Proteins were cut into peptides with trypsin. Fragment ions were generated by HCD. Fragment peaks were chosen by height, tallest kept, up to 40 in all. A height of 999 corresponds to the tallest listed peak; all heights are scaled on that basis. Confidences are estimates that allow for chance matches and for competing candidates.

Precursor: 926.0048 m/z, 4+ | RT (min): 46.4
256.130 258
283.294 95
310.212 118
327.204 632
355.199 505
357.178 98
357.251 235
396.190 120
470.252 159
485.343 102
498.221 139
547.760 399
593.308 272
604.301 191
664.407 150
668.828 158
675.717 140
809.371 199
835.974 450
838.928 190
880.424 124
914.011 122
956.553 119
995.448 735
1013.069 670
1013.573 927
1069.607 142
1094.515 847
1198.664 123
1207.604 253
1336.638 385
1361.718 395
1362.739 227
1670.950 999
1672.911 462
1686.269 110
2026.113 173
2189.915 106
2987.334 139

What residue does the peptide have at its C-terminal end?
That is lysine (K).

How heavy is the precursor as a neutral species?
3699.990 Da, from (m/z − 1.00728) × 4.

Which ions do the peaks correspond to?
y14 1670.950, y18^2+i 1013.573, b10 1094.515, b9 995.448, y18^2 1013.069, internal PTGV 355.199, y14^2 835.974, b10^2 547.760, y11 1361.718, b12 1336.638, b5 593.308, internal PTG 256.130, b11 1207.604, y3 357.251, b7 809.371, b11^2 604.301, b15^2 838.928, y8-NH3^2 470.252, b12^2 668.828, y9 1069.607, y18^3 675.717, b9^2 498.221, b8 880.424, y10 1198.664, y16^2 914.011, b7-H2O^2 396.190, y8 956.553, internal VPL 310.212, y4 485.343, internal ELN 357.178

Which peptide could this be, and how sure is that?
HLDNLSEADVLELNIPTGVPLVYELDENLKPIK
Reliability: 99%

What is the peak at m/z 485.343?
At m/z 485.343 the ion is y4, which denotes the last 4 residues (KPIK), charge 1+.

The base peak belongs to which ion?
The ion y14 accounts for m/z 1670.950: the last 14 residues (PLVYELDENLKPIK), charge 1+.